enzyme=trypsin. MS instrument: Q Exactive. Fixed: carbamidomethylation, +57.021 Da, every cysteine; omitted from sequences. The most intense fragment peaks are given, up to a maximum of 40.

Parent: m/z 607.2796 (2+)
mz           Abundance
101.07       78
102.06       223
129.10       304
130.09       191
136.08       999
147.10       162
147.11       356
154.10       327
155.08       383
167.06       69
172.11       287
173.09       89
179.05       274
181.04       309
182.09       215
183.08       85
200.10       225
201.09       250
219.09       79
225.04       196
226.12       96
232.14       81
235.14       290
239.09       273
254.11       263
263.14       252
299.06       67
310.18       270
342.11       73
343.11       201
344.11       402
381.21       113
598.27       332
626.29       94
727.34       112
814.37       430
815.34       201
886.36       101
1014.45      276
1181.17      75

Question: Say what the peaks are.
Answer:
147.11 → y1 +K
310.18 → y2 +Y
381.21 → y3 +A
626.29 → y5 +MN
727.34 → y6 +T
814.37 → y7 +S
1014.45 → y9 +AE
200.10 → b2 +QA
129.10 → y1-H2O
130.09 → y1-NH3
182.09 → b2-H2O
183.08 → b2-NH3
254.11 → b3-NH3
815.34 → b8-H2O
886.36 → b9-H2O
101.07 → a1
172.11 → a2
598.27 → prec-H2O++
173.09 → int(AE-CO)
201.09 → int(AE)
102.06 → imm E
136.08 → imm Y

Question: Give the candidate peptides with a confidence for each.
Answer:
1) QAAESTMNAYK, probability 99%

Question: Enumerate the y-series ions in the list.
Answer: y1, y2, y3, y5, y6, y7 and y9.

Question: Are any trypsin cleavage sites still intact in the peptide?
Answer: No missed sites.

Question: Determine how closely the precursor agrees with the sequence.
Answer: From the calculated m/z, 607.2795, an error of +0.1 ppm follows.